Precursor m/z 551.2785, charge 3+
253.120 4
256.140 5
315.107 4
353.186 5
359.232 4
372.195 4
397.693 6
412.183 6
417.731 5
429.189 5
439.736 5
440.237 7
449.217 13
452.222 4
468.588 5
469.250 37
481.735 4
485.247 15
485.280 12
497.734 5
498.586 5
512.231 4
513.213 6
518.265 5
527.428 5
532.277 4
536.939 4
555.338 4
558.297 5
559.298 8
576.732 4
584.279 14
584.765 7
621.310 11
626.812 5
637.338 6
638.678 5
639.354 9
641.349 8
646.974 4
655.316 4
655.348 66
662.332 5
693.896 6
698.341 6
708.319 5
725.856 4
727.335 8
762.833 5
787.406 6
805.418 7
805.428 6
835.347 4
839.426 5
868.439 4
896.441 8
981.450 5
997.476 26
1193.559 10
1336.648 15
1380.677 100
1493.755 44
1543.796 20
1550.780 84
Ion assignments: 558.297 y5; 655.348 y6 +P; 584.279 y11^2+; 662.332 y12^2+ +R; 1380.677 y13 +G; 1493.755 y14 +I; 1550.780 y15 +G; 485.280 b5; 639.354 b7 +PG; 896.441 b9 +PC(+57.02); 997.476 b10 +T; 868.439 a9; 315.107 GPC(+57.02) internal; 469.250 PWGK internal
Interpretation: TGIGRPGPC(+57.02)TPWGKPA
P(correct): 99%
Mods: carbamidomethylation on C9 | Matched intensity: 57% | Bonds covered: 9 of 15 | Cleavage: one end was not made by the enzyme | Order taken from the database: P6-G7, P8-C9, W12-A16

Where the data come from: The protein sample was treated with trypsin for digestion.